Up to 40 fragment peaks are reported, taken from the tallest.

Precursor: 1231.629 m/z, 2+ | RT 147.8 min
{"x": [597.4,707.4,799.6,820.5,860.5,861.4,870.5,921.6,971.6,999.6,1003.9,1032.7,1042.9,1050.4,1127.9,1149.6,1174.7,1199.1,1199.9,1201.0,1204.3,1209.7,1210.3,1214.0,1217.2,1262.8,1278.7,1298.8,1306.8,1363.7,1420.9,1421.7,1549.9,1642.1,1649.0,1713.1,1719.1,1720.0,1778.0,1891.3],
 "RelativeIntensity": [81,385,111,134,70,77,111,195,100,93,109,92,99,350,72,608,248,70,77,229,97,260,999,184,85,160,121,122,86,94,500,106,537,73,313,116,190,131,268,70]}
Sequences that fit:
#1 (+43.01)-AKDDVIEVEGTIVETLPNAMFK - 85%
#2 another sequence or form - 15%
Mods: carbamylation on the N-terminus
Molecular formula: C108H176N26O37S
Calculated monoisotopic mass: 2461.2410 Da
Share of listed intensity explained: 45%
Cleavages seen: 11 of 21
Source protein: Translation initiation factor IF-1 (infA, P20458)
Location: 2-23
Organism: Bacillus subtilis
Measured neutral mass: 2461.243 Da
Residues whose order the peaks leave open: K2-I6, V13-E14, P17-K22
Labelled peaks:
707.4 → y6
820.5 → y7
921.6 → y8
1149.6 → y10
1174.7 → y21++
1262.8 → y11
1363.7 → y12
1420.9 → y13
1421.7 → y13 isotope
1549.9 → y14
1649.0 → y15
1778.0 → y16

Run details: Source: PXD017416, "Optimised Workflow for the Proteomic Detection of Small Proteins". Organism(s): Bacillus subtilis subsp. subtilis str. 168. Sample details: strain: 168 trp+; material: cells; extract: Lys-C digest; method: LTQ Orbitrap Elite, CID. Peptides were fragmented with CID. Fragment tolerance: 0.5 m/z.